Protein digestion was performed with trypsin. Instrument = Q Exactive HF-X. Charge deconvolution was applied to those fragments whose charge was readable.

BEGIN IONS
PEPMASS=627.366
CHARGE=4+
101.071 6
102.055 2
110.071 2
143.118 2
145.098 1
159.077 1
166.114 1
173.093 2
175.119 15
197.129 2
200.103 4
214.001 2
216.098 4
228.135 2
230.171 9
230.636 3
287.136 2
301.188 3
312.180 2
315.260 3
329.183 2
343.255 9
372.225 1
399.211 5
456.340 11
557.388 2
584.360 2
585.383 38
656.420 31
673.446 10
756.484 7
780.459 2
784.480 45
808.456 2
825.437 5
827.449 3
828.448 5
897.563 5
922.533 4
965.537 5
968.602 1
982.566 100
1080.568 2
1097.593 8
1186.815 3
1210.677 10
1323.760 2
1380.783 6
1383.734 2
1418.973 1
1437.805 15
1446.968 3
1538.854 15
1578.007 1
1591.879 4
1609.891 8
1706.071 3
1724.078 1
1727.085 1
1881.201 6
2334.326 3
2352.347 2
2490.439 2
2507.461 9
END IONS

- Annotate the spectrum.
  982.566 y6, 784.480 b5, 585.383 b3, 656.420 b4, 1437.805 y11, 175.119 y1, 1538.854 y12, 456.340 b2, 1210.677 y8, 230.171 intact tag, 343.255 b1, 1609.891 y13, 1097.593 y7, 756.484 a5, 101.071 imm(Q), 1380.783 y10, 399.211 y3, 965.537 y6-NH3, 897.563 b6, 200.103 internal AQ, 216.098 internal TGG, 1591.879 y13-H2O, 315.260 a1, 557.388 a3, 808.456 internal PK[TMT6plex]ESH, 287.136 internal ATGG, 102.055 imm(E), 1323.760 y9, 173.093 internal AT, 110.071 imm(H), 228.135 internal GGI, 584.360 internal PK[TMT6plex]E, 329.183 internal TGGI, 312.180 y2, 1080.568 y7-NH3, 145.098 internal AT-CO, 159.077 internal TG, 968.602 b7

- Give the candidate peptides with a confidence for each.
  [TMT6plex]-LLEAQIATGGIIDPK[TMT6plex]ESHR
Posterior probability: 99%

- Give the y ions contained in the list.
  y1, y2, y3, y6, y7, y8, y9, y10, y11, y12 and y13.